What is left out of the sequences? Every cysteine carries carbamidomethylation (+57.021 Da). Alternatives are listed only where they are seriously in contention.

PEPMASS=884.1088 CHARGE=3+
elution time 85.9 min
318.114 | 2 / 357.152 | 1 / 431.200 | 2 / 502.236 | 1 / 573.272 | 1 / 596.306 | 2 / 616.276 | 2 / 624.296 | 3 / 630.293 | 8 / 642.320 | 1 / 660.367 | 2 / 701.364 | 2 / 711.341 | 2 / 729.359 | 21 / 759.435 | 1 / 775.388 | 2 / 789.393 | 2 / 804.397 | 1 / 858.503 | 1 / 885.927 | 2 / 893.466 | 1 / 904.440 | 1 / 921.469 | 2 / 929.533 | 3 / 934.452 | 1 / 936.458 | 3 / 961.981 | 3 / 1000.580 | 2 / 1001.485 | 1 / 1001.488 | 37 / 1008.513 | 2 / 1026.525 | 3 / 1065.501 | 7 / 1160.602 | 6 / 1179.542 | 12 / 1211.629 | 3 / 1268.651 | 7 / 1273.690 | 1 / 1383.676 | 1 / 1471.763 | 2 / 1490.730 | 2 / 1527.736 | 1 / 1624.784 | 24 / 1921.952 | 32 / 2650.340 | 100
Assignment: DAMIAAGVPTVPGSDGPLPEDEATALR [99%]
Chemical formula: C113H184N30O41S | Calculated monoisotopic mass: 2649.2956 Da | Mass error: +3.4 ppm | Observed mass: 2649.305 Da | Order not shown by the fragments: D1-M3, P9-V11, G13-S14, P17-L18, E22-R27
Fragment annotation: 660.367: y6; 775.388: y7 +D; 904.440: y8 +E; 1001.488: y9 +P; 1211.629: y11 +PL; 1268.651: y12 +G; 1383.676: y13 +D; 1527.736: y15 +GS; 1624.784: y16 +P; 1921.952: y19 +PTV; 318.114: b3 +DAM; 431.200: b4 +I; 502.236: b5 +A; 573.272: b6 +A; 630.293: b7 +G; 729.359: b8 +V; 1026.525: b11 +PTV; 711.341: b8-H2O; 1008.513: b11-H2O; 701.364: a8

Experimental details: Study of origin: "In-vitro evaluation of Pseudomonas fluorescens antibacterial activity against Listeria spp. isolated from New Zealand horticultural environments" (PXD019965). The sample originates from Pseudomonas fluorescens. Sample conditions: material: cells; medium: BHI broth; time: 24 h growth; extract: whole-cell lysate, tryptic digest. Digestion protease: trypsin. Source instrument: TripleTOF 6600.